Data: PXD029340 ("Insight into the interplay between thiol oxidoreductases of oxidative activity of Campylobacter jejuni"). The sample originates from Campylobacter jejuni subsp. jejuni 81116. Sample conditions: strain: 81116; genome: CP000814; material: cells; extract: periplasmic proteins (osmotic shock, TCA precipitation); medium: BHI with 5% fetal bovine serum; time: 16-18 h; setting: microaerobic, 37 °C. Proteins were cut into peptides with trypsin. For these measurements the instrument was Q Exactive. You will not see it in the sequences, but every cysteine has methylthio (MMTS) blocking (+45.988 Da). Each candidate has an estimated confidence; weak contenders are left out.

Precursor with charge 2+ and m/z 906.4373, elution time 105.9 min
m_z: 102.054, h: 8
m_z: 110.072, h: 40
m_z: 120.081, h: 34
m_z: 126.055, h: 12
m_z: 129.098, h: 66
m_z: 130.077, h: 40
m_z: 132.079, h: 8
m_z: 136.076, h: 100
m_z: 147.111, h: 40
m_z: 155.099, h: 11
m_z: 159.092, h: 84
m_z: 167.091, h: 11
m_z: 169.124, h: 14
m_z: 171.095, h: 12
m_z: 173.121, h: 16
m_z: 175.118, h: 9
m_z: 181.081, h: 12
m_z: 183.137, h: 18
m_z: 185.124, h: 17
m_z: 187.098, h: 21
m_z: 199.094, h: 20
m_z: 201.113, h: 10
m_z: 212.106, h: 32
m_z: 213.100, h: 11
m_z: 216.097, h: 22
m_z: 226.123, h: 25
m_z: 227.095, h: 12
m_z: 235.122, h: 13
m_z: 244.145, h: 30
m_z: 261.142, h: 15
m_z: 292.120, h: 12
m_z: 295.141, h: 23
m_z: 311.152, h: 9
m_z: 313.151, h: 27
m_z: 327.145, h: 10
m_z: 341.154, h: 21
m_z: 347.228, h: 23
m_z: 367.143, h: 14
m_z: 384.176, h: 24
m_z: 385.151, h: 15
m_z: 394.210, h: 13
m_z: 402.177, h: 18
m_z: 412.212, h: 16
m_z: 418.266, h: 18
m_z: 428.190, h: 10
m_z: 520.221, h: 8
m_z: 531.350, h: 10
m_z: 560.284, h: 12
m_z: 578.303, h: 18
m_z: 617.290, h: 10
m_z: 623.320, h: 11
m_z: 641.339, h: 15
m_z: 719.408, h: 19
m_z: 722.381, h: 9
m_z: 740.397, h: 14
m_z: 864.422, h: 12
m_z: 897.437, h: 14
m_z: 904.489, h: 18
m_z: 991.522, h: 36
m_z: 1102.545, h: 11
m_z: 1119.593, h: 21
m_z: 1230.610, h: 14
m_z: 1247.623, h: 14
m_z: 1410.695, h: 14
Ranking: {"QSWYQQSGQGMLASIK": 0.99}
Modifications: none
Elemental formula: C79H122N22O25S
Calculated mass: 1810.8672 Da
Explained intensity: 38%
Cleavages seen: 11 of 15
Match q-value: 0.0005
Organism: Campylobacter jejuni
Measured neutral mass: 1810.860 Da
Order not fixed by the main ion series: Q1-S2, G8-Q9, G10-M11, S14-I15
Peak identities: y1 (147.11), y3 (347.23), y4 (418.27), y5 (531.35), y7 (719.41), y9 (904.49), y10 (991.52), y11 (1119.59), y12 (1247.62), y13 (1410.70), b2 (216.10), b3 (402.18), y11-NH3 (1102.55), y12-NH3 (1230.61), b3-NH3 (385.15), prec-H2O 2+ (897.44), immonium Y (136.08), immonium W (159.09)